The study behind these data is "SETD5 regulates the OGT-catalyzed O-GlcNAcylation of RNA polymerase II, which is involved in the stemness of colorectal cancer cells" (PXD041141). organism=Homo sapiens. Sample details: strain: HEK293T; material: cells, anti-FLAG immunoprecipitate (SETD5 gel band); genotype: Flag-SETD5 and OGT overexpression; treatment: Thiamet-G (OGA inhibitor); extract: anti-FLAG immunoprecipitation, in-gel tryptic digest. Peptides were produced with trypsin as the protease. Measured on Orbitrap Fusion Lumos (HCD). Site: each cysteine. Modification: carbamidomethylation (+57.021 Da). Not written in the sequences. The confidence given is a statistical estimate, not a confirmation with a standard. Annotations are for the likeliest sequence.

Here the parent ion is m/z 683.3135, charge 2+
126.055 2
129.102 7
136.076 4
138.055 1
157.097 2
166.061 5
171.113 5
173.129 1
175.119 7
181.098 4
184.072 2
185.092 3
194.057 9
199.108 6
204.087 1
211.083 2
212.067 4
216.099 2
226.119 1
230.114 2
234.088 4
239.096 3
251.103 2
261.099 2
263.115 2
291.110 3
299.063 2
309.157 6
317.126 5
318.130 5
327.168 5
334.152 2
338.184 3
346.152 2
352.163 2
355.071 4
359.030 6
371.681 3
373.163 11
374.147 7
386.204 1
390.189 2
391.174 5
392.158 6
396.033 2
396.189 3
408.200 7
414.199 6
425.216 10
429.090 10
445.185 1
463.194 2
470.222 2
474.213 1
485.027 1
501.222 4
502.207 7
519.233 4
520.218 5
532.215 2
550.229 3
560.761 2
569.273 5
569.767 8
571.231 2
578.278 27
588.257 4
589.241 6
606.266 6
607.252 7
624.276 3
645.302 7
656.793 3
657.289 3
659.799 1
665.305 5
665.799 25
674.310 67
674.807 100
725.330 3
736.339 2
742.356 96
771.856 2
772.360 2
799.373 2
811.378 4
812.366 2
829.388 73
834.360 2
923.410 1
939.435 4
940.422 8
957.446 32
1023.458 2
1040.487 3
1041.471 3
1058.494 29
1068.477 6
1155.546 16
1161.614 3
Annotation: {"precursor-NH3^2+": 674.81, "y6": 742.36, "y7": 829.39, "precursor-H2O^2+": 674.31, "y8": 957.45, "y9": 1058.49, "y10^2+": 578.28, "y10": 1155.55, "y3": 425.22, "y10-NH3^2+": 569.77, "y8-NH3": 940.42, "y1": 175.12, "y5": 645.30, "b6-NH3": 607.25, "int. PT": 199.11, "int. PTQ-H2O": 309.16, "b6-H2O": 606.27, "int. PTQS": 414.20, "b5-NH3": 520.22, "int. PTQ": 327.17, "int. PT-CO": 171.11, "y10-H2O^2+": 569.27, "b4-H2O": 391.17, "y8-H2O": 939.44, "b5-H2O": 519.23, "Imm-Y": 136.08, "int. PT-H2O": 181.10, "y7-H2O": 811.38, "y2": 338.18, "y6-NH3": 725.33, "y9-H2O": 1040.49, "y9-NH3": 1041.47, "b6": 624.28, "y6^2+": 371.68, "int. SP": 185.09, "y7-NH3": 812.37, "b2": 211.08, "y8-H2O^2+": 470.22, "int. TQ": 230.11, "int. QS": 216.10, "int. SP-CO": 157.10, "b7-H2O^2+": 352.16, "int. YS": 251.10, "b9-H2O": 923.41}
Interpretation: GH[Oxidation]PTQSPGYSYR
Confidence in the match: 75%
Alternatives: something else (25%)
Observed mass: 1364.612 Da